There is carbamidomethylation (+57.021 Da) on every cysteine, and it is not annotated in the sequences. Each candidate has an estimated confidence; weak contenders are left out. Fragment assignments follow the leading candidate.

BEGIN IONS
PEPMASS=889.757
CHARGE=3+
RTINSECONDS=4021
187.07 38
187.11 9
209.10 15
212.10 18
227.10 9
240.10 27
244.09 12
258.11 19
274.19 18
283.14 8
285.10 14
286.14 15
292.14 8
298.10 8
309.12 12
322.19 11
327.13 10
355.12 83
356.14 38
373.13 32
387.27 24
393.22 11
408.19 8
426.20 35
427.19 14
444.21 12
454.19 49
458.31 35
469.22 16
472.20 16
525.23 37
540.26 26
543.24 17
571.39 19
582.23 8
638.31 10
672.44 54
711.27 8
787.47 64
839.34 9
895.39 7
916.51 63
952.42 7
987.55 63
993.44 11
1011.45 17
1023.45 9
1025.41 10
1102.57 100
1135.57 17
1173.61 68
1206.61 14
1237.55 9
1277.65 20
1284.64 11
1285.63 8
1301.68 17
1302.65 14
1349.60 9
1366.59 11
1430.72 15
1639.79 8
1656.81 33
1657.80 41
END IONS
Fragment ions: 1102.57 -> y10+ | 355.12 -> b4-H2O+ | 1173.61 -> y11+ | 787.47 -> y7+ | 916.51 -> y8+ | 987.55 -> y9+ | 672.44 -> y6+ | 454.19 -> b5-H2O+ | 1657.80 -> y15+ iso1 | 187.07 -> b2+ | 356.14 -> int(AHM[+15.9949]) | 525.23 -> b6-H2O+ | 458.31 -> y4+ | 1656.81 -> y15+ | 373.13 -> b4+ | 240.10 -> b3-H2O+ | 387.27 -> y3+ | 571.39 -> y5+ | 258.11 -> b3+ | 274.19 -> y2+ | 1011.45 -> b10+ | 1301.68 -> y12+ | 543.24 -> b6+ | 469.22 -> int(IAHM[+15.9949]) | 472.20 -> b5+ | 1430.72 -> y13+ | 286.14 -> int(ADV) | 209.10 -> int(AH) | 285.10 -> int(HM[+15.9949]) | 444.21 -> a5+ | 244.09 -> int(GAD) | 1366.59 -> b13+ | 322.19 -> int(IAH) | 1284.64 -> y12-NH3+ | 993.44 -> b10-H2O+ | 393.22 -> int(AIAH) | 638.31 -> b7-H2O+ | 227.10 -> int(PE) | 1237.55 -> b12+ | 1639.79 -> y15-NH3+
Proposed peptide: EGADVAIAHM[+15.9949]PEEQADAEDTLALVR
Match probability: 0.99
Modifications: oxidation on M10
Share of listed intensity explained: 80%
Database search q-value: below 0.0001
Neutral mass: 2666.249 Da
Residues the ladder does not order: E1-G2, I7-M10, P11-E12, V24-R25

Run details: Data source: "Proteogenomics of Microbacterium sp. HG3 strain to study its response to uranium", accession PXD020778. Species sampled: Microbacterium sp. Recorded for this sample: strain: HG3. Cleaved with trypsin. Spectrometer: Q Exactive HF.